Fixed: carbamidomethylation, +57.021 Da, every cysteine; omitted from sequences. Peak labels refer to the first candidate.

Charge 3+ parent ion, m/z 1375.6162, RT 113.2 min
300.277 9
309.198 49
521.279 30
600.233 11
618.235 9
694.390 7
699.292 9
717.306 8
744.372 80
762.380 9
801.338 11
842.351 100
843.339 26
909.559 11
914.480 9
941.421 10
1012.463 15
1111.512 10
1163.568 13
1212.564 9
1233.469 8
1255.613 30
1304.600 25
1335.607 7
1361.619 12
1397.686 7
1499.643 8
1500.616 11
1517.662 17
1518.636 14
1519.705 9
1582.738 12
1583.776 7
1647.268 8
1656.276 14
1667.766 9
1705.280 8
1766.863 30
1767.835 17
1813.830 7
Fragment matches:
y2: 309.198
y4: 521.279
b6-H2O: 600.233
b6: 618.235
b7-H2O: 699.292
b7: 717.306
y7-H3PO4: 744.372
y7: 842.351
b9-H2O: 843.339
y9-H3PO4: 914.480
y8: 941.421
y9: 1012.463
y10: 1111.512
y22-H3PO4++: 1163.568
y22++: 1212.564
b12: 1233.469
y24-H3PO4++: 1255.613
y24++: 1304.600
y12: 1335.607
y27-H3PO4++: 1397.686
b15-H2O: 1499.643
b15-NH3: 1500.616
b15: 1517.662
y30-H3PO4++: 1583.776
Putative peptide: DASQSEVSGENEGNLPSPEEDGFTISLSHVAVPGS[Phospho]PDQR[Label:13C(6)] (0.90)
Chemical formula: C162[13C]6H261N48O71P; Explained intensity: 73%; Taxon: Homo sapiens; Neutral mass: 4123.827 Da; Order not shown by the fragments: D1-E6, S8-E12, G13-L15, P16-S17, P18-L27, S28-H29, P33-S35, P36-D37, Q38-R39

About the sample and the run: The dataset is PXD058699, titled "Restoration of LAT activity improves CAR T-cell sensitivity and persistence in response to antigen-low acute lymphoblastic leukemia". Biological source: Homo sapiens. Sample conditions: strain: Jurkat (CD22BBz CAR clone) co-incubated with NALM6; material: cells; time: 15 min co-incubation; extract: phosphopeptides (TiO2 and Fe-NTA enrichment); fraction: high pH fraction 5. Cleaved with trypsin. MS instrument: Q Exactive HF-X | fragmentation: HCD.